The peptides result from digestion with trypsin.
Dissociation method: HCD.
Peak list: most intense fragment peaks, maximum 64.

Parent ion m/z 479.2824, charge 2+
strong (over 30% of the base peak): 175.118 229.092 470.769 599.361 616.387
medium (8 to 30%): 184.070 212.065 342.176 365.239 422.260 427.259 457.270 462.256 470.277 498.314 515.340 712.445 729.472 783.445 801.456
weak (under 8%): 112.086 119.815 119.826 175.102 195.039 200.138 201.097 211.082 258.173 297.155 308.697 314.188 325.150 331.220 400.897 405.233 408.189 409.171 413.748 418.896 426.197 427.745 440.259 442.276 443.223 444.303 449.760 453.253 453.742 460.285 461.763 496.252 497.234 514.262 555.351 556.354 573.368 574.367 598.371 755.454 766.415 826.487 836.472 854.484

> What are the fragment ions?
y1 +R (175.12), y2 +R (331.22), y3 +I (444.30), y4 +A (515.34), y4++ (258.17), y5 +T (616.39), y5++ (308.70), y6 +I (729.47), y6++ (365.24), y7++ +N (422.26), b2 +NN (229.09), b3 +I (342.18), b4 +T (443.22), b5 +A (514.26), b7 +IR (783.45), y4-NH3 (498.31), y5-H2O (598.37), y5-NH3 (599.36), y6-NH3 (712.45), y7-NH3 (826.49), y7-NH3++ (413.75), b2-H2O (211.08), b2-NH3 (212.07), b3-NH3 (325.15), b4-NH3 (426.20), b5-H2O (496.25), b5-NH3 (497.23), b7-NH3 (766.42), a2 (201.10), a7 (755.45), prec-H2O++ (470.28), prec-NH3++ (470.77), internal TAIR (442.28), immonium R-NH3 (112.09)

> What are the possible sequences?
NNITAIRR
Probability correct: 0.99

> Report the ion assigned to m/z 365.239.
The ion y6++ accounts for m/z 365.239: the last 6 residues (ITAIRR), charge 2+.